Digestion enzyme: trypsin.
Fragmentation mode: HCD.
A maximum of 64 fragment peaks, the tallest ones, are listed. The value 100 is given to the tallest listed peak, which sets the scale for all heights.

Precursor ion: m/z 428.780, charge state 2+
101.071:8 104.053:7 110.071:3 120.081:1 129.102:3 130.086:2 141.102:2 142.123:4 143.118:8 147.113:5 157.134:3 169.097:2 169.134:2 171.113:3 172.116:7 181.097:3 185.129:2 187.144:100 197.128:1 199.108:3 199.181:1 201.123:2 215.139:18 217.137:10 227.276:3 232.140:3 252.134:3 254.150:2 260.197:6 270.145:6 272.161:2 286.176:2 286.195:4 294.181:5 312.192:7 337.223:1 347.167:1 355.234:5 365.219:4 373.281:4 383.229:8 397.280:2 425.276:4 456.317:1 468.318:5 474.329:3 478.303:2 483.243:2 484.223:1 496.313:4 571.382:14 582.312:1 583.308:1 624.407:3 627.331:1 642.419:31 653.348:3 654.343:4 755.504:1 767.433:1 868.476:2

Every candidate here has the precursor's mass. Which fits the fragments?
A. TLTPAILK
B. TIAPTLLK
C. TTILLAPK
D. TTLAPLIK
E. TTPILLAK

TIAPTLLK (B).

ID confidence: 95%
Alternatives: TLAPTLLK (confidence 5%)
What each peak is (first sequence):
- 147.113: y1
- 260.197: y2
- 373.281: y3
- 474.329: y4
- 571.382: y5
- 286.195: y5^2
- 642.419: y6
- 755.504: y7
- 215.139: b2
- 286.176: b3
- 383.229: b4
- 129.102: y1-H2O
- 130.086: y1-NH3
- 456.317: y4-H2O
- 624.407: y6-H2O
- 197.128: b2-H2O
- 365.219: b4-H2O
- 187.144: a2
- 355.234: a4
- 141.102: int(AP-CO)
- 157.134: int(IA-CO)
- 169.097: int(AP)
- 171.113: int(PT-CO)
- 181.097: int(PT-H2O)
- 185.129: int(IA)
- 199.108: int(PT)
- 252.134: int(APT-H2O)
- 270.145: int(APT)
- 294.181: int(PTL-H2O)
- 312.192: int(PTL)
- 425.276: int(PTLL)